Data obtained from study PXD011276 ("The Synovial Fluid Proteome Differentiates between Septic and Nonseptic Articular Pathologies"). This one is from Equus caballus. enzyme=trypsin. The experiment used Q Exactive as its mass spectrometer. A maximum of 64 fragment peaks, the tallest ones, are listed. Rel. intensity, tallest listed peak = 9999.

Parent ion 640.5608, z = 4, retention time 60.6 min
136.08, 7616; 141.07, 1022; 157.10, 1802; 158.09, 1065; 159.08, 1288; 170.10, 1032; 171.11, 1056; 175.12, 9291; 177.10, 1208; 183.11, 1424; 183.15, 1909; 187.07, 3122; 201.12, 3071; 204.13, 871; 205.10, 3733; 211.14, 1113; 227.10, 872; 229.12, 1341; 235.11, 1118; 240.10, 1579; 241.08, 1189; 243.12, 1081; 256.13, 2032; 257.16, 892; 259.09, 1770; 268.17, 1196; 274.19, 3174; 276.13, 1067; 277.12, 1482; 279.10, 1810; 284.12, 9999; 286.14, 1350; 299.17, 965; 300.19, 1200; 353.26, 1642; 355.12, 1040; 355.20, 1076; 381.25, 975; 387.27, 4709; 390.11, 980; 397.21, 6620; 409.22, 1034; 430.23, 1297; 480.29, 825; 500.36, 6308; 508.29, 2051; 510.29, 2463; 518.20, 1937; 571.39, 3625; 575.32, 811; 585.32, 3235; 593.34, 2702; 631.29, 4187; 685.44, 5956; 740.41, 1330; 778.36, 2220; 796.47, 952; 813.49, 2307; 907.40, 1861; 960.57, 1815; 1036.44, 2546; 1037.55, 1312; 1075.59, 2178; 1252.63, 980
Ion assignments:
175.12  y1 +R
274.19  y2 +V
387.27  y3 +I
500.36  y4 +L
571.39  y5 +A
685.44  y6 +N
813.49  y7 +Q
960.57  y8 +F
1075.59  y9 +D
518.20  b4
631.29  b5 +L
778.36  b6 +F
907.40  b7 +E
1036.44  b8 +E
158.09  y1-NH3
257.16  y2-NH3
796.47  y7-NH3
157.10  int(VG)
159.08  int(GE-CO)
187.07  int(GE)
201.12  int(DL-CO)
229.12  int(DL)
241.08  int(EE-H2O)
259.09  int(EE)
276.13  int(FQ)
277.12  int(FE)
279.10  int(YD)
286.14  int(EVG)
299.17  int(NAL)
390.11  int(NC[Carbamidomethyl]D)
136.08  Imm-Y
Sequence: KNC[Carbamidomethyl]DLFEEVGEYDFQNALIVR
P(correct): 0.99
Theoretical neutral mass: 2558.2111 Da | Precursor error: +1.2 ppm | Matched intensity: 58% | Bond coverage: 14 of 20 | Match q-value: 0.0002 | Precursor neutral mass: 2558.214 Da